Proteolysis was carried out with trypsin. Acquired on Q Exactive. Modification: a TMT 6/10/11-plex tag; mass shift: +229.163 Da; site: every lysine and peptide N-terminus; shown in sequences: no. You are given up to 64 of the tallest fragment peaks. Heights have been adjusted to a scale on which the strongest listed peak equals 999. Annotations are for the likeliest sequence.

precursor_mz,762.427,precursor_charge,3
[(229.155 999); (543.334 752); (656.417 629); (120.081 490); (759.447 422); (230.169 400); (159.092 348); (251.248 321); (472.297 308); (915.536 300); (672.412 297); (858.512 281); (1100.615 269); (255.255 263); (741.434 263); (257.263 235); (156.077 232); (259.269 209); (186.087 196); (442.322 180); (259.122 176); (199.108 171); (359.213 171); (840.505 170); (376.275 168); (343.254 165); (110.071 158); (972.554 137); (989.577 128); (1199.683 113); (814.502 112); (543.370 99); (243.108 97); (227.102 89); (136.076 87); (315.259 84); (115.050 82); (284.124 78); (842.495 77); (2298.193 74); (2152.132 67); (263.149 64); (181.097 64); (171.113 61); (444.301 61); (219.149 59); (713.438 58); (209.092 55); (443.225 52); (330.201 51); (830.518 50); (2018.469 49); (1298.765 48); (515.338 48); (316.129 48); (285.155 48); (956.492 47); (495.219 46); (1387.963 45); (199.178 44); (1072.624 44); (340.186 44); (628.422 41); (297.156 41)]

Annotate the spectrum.
y2+ (229.16); immonium F (120.08); b5+ (759.45); cleaved tag (230.17); b7+ (915.54); b4+ (672.41); b6+ (858.51); b9+ (1100.62); b5-H2O+ (741.43); b2+ (442.32); b6-H2O+ (840.51); b1+ (343.25); b8+ (972.55); b10+ (1199.68); b3+ (543.37); internal GGQ (243.11); a1+ (315.26); y3+ (330.20); a6+ (830.52); internal GQV (285.16); a9+ (1072.62)

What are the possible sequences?
IVTESVGGQVVGQFVEPTPL
Certainty: high
Other contenders: none close

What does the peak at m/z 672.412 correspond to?
The m/z 672.412 peak is b4+, meaning the first 4 residues (IVTE), charge 1+.

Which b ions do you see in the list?
b1, b2, b3, b4, b5, b6, b7, b8, b9 and b10.

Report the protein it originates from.
SMP domain-containing protein (KIW84_065611, A0A9D4WDI4, Pisum sativum), residues 99 to 118.